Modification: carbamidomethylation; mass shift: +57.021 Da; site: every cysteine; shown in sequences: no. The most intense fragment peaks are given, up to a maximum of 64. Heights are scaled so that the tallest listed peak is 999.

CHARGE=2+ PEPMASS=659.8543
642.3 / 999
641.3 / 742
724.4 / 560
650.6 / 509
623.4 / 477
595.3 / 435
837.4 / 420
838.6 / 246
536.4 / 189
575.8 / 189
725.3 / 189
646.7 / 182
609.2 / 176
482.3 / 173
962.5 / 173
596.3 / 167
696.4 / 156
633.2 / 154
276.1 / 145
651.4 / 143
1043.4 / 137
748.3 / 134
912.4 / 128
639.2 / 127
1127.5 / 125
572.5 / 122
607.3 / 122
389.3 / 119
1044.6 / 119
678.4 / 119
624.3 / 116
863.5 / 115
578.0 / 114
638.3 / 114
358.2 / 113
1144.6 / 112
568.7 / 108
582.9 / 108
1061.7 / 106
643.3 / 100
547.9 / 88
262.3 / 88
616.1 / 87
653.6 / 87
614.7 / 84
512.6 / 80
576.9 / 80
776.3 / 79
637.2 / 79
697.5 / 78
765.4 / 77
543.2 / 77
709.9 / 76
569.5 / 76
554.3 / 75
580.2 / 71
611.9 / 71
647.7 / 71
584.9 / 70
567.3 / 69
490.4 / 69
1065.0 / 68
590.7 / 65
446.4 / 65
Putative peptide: [Gln->pyro-Glu]-QLAGEITSFLTR (prob. 99%)
Calculated monoisotopic mass: 1317.6929 Da
Explained intensity: 43%
Bond coverage: 9 of 11
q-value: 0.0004
From protein: Uncharacterized protein (KP509_22G072900, A0A8T2S6C3)
Protein's organism: Ceratopteris richardii
Order not fixed by the main ion series: Q1-L2, G4-E5
Ion assignments: 276.1 is y2, 389.3 is y3, 482.3 is b5, 512.6 is y9^2, 536.4 is y4, 547.9 is y10^2, 567.3 is a6, 595.3 is b6, 596.3 is b6 13C, 623.4 is y5, 624.3 is y5 13C, 650.6 is parent-H2O^2, 678.4 is b7-H2O, 696.4 is b7, 697.5 is b7 13C, 724.4 is y6, 725.3 is y6 13C, 765.4 is b8-H2O, 837.4 is y7, 838.6 is y7 13C, 1144.6 is b11

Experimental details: Taxonomy: Ceratopteris richardii. Recorded for this sample: run type: fraction series; material: frond extract; extract: native extract, size exclusion chromatography. Protein digestion was performed with trypsin. Source instrument: Orbitrap Fusion. Fragment tolerance: 0.5 m/z.